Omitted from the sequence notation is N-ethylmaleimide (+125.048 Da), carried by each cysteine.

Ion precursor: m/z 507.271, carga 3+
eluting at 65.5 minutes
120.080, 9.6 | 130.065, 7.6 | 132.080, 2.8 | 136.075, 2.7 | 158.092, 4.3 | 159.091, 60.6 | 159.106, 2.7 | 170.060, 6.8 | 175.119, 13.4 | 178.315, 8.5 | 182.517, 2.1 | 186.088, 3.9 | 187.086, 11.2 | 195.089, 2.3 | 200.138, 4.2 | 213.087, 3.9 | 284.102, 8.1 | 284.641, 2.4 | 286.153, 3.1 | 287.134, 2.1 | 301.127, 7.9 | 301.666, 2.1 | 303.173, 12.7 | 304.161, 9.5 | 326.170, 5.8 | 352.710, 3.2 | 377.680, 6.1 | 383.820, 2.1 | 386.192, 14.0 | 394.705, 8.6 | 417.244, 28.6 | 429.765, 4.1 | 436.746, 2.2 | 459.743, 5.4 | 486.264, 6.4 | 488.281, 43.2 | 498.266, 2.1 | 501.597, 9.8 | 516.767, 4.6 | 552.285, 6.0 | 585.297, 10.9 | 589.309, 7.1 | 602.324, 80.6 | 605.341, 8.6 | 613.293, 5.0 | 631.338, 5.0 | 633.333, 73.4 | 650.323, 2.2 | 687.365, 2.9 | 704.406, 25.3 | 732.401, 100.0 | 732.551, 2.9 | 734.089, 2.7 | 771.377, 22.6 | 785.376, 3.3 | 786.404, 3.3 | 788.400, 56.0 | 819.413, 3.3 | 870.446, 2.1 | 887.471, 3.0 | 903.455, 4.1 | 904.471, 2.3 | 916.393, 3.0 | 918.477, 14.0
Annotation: [(175.119, "y1 +R"), (304.161, "y2 +E"), (417.244, "y3 +L"), (488.281, "y4 +A"), (602.324, "y5 +N"), (301.666, "y5++"), (788.400, "y6 +W"), (394.705, "y6++"), (887.471, "y7 +V"), (486.264, "b4"), (633.333, "b5 +F"), (732.401, "b6 +V"), (918.477, "b7 +W"), (459.743, "b7++"), (516.767, "b8++ +N"), (552.285, "b9++ +A"), (158.092, "y1-NH3"), (286.153, "y2-H2O"), (287.134, "y2-NH3"), (585.297, "y5-NH3"), (771.377, "y6-NH3"), (386.192, "y6-NH3++"), (870.446, "y7-NH3"), (605.341, "a5"), (704.406, "a6"), (501.597, "p-NH3+++"), (186.088, "NA internal"), (301.127, "WN internal"), (120.080, "imm F"), (159.091, "imm W")]
Possible peptides:
* IRDTFVWNALER 99%
PTMs: none
Elemental formula: C69H106N20O19
Calculated mass: 1518.7943 Da
Matched intensity: 81%
Cleavages seen: 8 of 11
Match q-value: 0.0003
Residues the ladder does not order: I1-T4

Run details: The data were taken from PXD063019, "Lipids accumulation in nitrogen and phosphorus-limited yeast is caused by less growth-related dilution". The study covers Yarrowia lipolytica and Rhodotorula toruloides. Sample conditions: strain: IFO0880; material: cells; method: label-free data-dependent acquisition, Orbitrap Fusion Lumos. The proteins underwent trypsin digestion. The data were collected using HCD fragmentation.